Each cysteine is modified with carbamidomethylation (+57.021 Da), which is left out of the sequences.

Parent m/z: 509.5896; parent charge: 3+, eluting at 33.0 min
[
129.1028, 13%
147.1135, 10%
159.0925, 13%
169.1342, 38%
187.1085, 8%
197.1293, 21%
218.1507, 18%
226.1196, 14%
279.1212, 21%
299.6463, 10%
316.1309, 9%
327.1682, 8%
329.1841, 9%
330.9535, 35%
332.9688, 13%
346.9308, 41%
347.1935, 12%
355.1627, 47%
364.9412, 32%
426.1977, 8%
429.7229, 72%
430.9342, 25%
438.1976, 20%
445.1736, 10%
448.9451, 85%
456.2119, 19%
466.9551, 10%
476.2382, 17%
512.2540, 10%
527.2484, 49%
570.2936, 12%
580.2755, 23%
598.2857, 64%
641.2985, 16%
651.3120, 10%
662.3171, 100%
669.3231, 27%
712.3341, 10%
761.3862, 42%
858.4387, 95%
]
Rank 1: PGAETAAAPVWEEAK
Confidence: 99%
Modified residues: none; Calculated monoisotopic mass: 1525.7413 Da; Precursor mass error: +3.7 ppm; Bonds covered: 12 of 14; Source protein: Cytosolic 5'-nucleotidase 1A (NT5C1A, Q9BXI3); Location: 17-31; Observed mass: 1525.747 Da
Annotation:
y1: 147.1135
y2: 218.1507
y3: 347.1935
y4: 476.2382
y5: 662.3171
y6: 761.3862
y7: 858.4387
y7++: 429.7229
b3: 226.1196
b4: 355.1627
b5: 456.2119
b6: 527.2484
b7: 598.2857
b8: 669.3231
y1-H2O: 129.1028
y3-H2O: 329.1841
b5-H2O: 438.1976
b7-H2O: 580.2755
a4: 327.1682
a7: 570.2936
int. PV-CO: 169.1342
int. PV: 197.1293
int. WE: 316.1309
int. WEE: 445.1736
int. PVWE: 512.2540
int. PVWEE: 641.2985
int. PVWEEA: 712.3341
imm. W: 159.0925

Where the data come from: The specimen is from Homo sapiens. Fragmentation technique: HCD.